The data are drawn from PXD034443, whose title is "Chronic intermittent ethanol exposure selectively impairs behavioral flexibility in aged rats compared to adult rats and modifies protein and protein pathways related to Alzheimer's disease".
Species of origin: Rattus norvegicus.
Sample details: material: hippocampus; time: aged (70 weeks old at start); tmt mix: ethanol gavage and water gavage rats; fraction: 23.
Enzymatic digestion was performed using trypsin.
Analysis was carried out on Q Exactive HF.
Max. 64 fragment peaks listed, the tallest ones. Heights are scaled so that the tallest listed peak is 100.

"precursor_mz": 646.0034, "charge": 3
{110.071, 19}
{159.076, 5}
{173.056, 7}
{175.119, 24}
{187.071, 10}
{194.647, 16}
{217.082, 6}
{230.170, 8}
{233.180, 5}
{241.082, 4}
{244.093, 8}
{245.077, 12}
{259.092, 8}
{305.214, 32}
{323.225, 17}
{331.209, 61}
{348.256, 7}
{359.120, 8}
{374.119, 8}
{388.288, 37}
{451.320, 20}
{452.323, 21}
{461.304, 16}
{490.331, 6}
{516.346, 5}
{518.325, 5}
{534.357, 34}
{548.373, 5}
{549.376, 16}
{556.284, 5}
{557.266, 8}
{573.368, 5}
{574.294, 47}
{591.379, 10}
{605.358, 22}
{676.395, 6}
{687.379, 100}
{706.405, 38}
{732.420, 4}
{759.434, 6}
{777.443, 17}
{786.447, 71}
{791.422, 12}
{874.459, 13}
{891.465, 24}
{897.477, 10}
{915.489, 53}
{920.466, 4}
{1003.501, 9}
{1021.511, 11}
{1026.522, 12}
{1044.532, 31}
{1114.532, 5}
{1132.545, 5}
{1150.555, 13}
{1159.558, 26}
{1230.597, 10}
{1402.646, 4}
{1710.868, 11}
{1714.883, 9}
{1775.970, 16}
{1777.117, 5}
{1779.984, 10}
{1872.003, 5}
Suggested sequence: TK[TMTpro]GDADEEVIQDGVR
Reliability: 0.99
PTMs: a TMTpro tag on K2
Elemental formula: C74[13C]7H135N21[15N]2O31
Theoretical neutral mass: 1934.9870 Da
Precursor error: +0.7 ppm
Bond coverage: 11 of 14
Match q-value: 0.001
Protein match: Iron-sulfur cluster assembly 1 homolog, mitochondrial (Isca1, Q80W96)
Measured neutral mass: 1934.988 Da
Residues the ladder does not order: T1-K2, Q11-D12, G13-V14
Ion assignments:
159.076 internal-DA-CO
173.056 internal-GD
175.119 y1
187.071 internal-DA
217.082 internal-DE-CO
241.082 internal-EE-H2O
244.093 internal-QD
245.077 internal-DE
259.092 internal-EE
305.214 cleaved tag
331.209 y3
359.120 internal-GDAD
374.119 internal-DEE
490.331 internal-K[TMTpro]G
516.346 b2-H2O
534.357 b2
556.284 y5-H2O
557.266 y5-NH3
573.368 b3-H2O
574.294 y5
591.379 b3
605.358 internal-K[TMTpro]GD
676.395 internal-K[TMTpro]GDA
687.379 y6
706.405 b4
759.434 b5-H2O
777.443 b5
786.447 y7
874.459 b6-H2O
897.477 y8-H2O
915.489 y8
1003.501 b7-H2O
1021.511 b7
1026.522 y9-H2O
1044.532 y9
1132.545 b8-H2O
1150.555 b8
1159.558 y10
1230.597 y11
1402.646 y13